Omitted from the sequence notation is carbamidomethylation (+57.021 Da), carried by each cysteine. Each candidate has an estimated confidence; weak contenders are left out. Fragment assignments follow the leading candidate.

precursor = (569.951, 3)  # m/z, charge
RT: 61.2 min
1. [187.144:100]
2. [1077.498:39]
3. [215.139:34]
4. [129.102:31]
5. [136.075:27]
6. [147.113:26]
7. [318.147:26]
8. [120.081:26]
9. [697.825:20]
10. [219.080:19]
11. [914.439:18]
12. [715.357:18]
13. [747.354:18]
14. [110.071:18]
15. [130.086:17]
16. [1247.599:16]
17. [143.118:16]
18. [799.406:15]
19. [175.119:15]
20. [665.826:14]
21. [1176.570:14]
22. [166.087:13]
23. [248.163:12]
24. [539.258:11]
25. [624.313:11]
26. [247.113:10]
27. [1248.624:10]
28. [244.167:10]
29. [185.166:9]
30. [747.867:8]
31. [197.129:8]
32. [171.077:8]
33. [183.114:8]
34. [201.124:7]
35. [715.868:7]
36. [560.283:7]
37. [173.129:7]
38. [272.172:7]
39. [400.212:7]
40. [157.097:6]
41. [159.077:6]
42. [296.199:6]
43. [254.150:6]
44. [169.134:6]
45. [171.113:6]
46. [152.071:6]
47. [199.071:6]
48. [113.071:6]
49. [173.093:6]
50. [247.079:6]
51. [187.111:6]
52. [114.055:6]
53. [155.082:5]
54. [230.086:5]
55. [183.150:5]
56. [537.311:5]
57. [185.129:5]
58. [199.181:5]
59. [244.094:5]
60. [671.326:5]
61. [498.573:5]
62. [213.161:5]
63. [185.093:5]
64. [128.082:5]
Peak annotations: 120.081 Imm-F, 129.102 y1-H2O, 130.086 y1-NH3, 136.075 Imm-Y, 143.118 int. AV-CO, 147.113 y1, 171.113 int. AV, 185.166 int. LV-CO, 187.144 a2, 197.129 b2-H2O, 213.161 int. LV, 215.139 b2, 219.080 int. M[+15.9949]A, 247.113 int. VM[+15.9949], 296.199 b3-H2O, 318.147 int. VM[+15.9949]A, 400.212 y6++, 498.573 y12+++, 537.311 y4, 539.258 y8++, 624.313 y10++, 665.826 y11-CH4SO++, 697.825 y11++, 715.357 y12-CH4SO++, 747.354 y12++, 799.406 y6, 914.439 y7, 1077.498 y8, 1176.570 y9, 1247.599 y10
Putative peptide: TLVM[+15.9949]AVYDFDRFSK
Match confidence: 0.99
Bonds covered: 9 of 13; Residues whose order the peaks leave open: T1-L2, F9-D10, R11-S13

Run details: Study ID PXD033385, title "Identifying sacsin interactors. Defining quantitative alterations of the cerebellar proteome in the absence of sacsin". The study covers Homo sapiens and Mus musculus. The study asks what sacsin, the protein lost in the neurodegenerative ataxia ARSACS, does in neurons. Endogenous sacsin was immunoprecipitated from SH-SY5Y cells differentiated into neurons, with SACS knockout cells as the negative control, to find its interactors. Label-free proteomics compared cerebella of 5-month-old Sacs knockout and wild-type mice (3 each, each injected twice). Sample conditions: strain: C57BL/6; material: cerebellum; genotype: wild type; extract: whole tissue lysate (8 M urea); method: Orbitrap Exploris 480. Protease for the digest: trypsin. Fragmentation was carried out by HCD.